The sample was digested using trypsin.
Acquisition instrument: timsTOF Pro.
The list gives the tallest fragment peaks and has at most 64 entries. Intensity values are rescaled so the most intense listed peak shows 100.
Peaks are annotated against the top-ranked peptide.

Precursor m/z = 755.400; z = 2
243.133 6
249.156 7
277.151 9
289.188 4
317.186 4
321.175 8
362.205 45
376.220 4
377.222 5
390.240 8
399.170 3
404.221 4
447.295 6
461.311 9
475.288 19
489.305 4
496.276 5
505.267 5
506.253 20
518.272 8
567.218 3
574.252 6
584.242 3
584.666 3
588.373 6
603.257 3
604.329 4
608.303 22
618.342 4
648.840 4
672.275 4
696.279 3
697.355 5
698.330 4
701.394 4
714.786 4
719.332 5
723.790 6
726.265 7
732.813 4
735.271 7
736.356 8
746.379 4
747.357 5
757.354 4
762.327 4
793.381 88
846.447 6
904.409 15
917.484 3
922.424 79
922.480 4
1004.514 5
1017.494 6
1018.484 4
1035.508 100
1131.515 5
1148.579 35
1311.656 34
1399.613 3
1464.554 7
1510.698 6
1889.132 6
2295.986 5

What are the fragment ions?
321.175 [y(3)], 608.303 [y(5)], 736.356 [y(6)], 793.381 [y(7)], 922.424 [y(8)], 1035.508 [y(9)], 1148.579 [y(10)], 1311.656 [y(11)], 362.205 [b(3)], 475.288 [b(4)], 588.373 [b(5)], 719.332 [y(6)-NH3], 904.409 [y(8)-H2O], 1017.494 [y(9)-H2O], 1018.484 [y(9)-NH3], 697.355 [y(12)-NH3++], 447.295 [a(4)], 243.133 [int LE], 376.220 [int VYL], 390.240 [int YLL], 489.305 [int VYLL]

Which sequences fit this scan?
VVYLLEGQTWSSK [0.99]

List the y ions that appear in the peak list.
y3, y5, y6, y7, y8, y9, y10 and y11.

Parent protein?
Alpha-2-macroglobulin-like isoform X1 (LOC113115109, A0A6P6QXH0, Carassius auratus), residues 408 to 420 (shared; other genes: 1).

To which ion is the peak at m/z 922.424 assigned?
At m/z 922.424 the ion is y(8), which denotes the last 8 residues (EGQTWSSK), charge 1+.